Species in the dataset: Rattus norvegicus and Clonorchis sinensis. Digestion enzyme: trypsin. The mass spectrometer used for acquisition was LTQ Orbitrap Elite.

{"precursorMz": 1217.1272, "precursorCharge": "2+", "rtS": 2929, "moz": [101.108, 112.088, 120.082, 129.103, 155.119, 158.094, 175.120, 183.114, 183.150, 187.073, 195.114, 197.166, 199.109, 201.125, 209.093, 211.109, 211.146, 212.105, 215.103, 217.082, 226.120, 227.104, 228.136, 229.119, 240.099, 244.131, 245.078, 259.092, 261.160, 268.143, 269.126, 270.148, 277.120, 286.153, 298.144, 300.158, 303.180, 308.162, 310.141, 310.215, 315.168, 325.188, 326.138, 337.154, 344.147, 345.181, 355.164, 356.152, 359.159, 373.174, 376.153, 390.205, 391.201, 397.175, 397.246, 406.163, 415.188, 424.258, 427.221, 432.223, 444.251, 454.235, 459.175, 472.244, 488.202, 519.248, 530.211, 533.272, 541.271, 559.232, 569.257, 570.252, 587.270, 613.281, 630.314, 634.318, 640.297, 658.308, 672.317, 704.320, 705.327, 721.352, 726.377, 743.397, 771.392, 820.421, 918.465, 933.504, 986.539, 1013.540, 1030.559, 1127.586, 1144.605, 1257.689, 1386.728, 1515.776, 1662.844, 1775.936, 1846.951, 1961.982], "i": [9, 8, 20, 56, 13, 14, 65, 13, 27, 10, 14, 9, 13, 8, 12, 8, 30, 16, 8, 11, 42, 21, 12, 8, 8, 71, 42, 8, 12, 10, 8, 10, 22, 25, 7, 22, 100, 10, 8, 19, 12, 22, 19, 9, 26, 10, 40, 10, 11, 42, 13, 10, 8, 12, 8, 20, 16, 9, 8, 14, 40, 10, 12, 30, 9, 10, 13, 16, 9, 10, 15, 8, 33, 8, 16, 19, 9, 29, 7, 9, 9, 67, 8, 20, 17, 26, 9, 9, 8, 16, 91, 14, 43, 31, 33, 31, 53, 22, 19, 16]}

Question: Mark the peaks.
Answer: 175.120 = y1 | 303.180 = y2 | 432.223 = y3 | 533.272 = y4 | 634.318 = y5 | 721.352 = y6 | 820.421 = y7 | 933.504 = y8 | 1030.559 = y9 | 1144.605 = y10 | 1257.689 = y11 | 1386.728 = y12 | 1515.776 = y13 | 1662.844 = y14 | 1775.936 = y15 | 1846.951 = y16 | 1961.982 = y17 | 244.131 = b2 | 373.174 = b3 | 472.244 = b4 | 587.270 = b5 | 658.308 = b6 | 771.392 = b7 | 918.465 = b8 | 158.094 = y1-NH3 | 286.153 = y2-NH3 | 704.320 = y6-NH3 | 1013.540 = y9-NH3 | 1127.586 = y10-NH3 | 226.120 = b2-H2O | 227.104 = b2-NH3 | 355.164 = b3-H2O | 454.235 = b4-H2O | 569.257 = b5-H2O | 640.297 = b6-H2O | 101.108 = a1 | 345.181 = a3 | 444.251 = a4 | 630.314 = a6 | 743.397 = a7 | 183.150 = int(PL-CO) | 187.073 = int(DA) | 201.125 = int(EV-CO) | 211.109 = int(EV-H2O) | 211.146 = int(PL) | 212.105 = int(NP) | 215.103 = int(VD) | 217.082 = int(DE-CO) | 228.136 = int(LN) | 229.119 = int(EV) | 245.078 = int(DE) | 259.092 = int(EE) | 261.160 = int(LF) | 277.120 = int(FE) | 300.158 = int(DAL) | 310.215 = int(PLV) | 325.188 = int(LNP) | 326.138 = int(DEV-H2O) | 344.147 = int(DEV) | 359.159 = int(TEQ) | 390.205 = int(LFE) | 397.246 = int(PLVS) | 406.163 = int(FEE) | 415.188 = int(EVDA) | 424.258 = int(NPLV) | 459.175 = int(DEVD) | 519.248 = int(LFEE) | 112.088 = immonium R-NH3 | 120.082 = immonium F

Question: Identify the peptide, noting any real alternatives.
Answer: KDEVDALFEELNPLVSTTEQR, 0.99